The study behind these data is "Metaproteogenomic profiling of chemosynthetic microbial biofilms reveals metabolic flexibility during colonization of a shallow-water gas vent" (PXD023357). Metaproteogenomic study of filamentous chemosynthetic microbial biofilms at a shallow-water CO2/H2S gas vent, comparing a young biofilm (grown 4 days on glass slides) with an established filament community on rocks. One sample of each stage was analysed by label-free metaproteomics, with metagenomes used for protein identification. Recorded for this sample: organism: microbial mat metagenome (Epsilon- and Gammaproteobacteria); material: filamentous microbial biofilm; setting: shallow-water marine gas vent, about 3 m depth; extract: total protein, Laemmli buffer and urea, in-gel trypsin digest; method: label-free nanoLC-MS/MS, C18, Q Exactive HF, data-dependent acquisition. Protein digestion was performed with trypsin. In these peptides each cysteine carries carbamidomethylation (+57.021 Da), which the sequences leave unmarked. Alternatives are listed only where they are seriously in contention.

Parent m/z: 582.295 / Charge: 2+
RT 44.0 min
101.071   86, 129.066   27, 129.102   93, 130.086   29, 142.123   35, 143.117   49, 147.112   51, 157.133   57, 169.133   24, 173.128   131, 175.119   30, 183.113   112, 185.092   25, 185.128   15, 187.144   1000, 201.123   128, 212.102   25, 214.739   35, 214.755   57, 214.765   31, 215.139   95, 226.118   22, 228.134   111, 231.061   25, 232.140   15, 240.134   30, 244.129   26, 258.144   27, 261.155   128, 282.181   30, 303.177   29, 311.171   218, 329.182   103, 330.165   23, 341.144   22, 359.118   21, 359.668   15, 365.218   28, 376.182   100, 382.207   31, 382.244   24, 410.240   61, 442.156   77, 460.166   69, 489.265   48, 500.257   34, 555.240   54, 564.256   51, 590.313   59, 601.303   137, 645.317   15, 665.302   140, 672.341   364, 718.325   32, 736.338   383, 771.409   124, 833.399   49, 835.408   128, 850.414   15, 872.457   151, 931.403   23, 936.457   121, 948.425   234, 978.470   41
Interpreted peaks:
  101.071 a2+
  129.066 b2+
  175.119 y1+
  228.134 b3+
  232.140 y2+
  303.177 y3+
  311.171 b4-H2O+
  329.182 b4+
  359.668 y7-H2O++
  410.240 b5-H2O+
  500.257 y5-CH4SO+
  564.256 y5+
  601.303 y6-CH4SO+
  665.302 y6+
  672.341 y7-CH4SO+
  718.325 y7-H2O+
  736.338 y7+
  771.409 y8-CH4SO+
  835.408 y8+
  872.457 y9-CH4SO+
  936.457 y9+
Leading candidate: GAVTVATNM(ox)AGR, 99%
Modified residues: oxidation on M9; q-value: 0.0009; Residues whose order the peaks leave open: G1-A2, N8-M9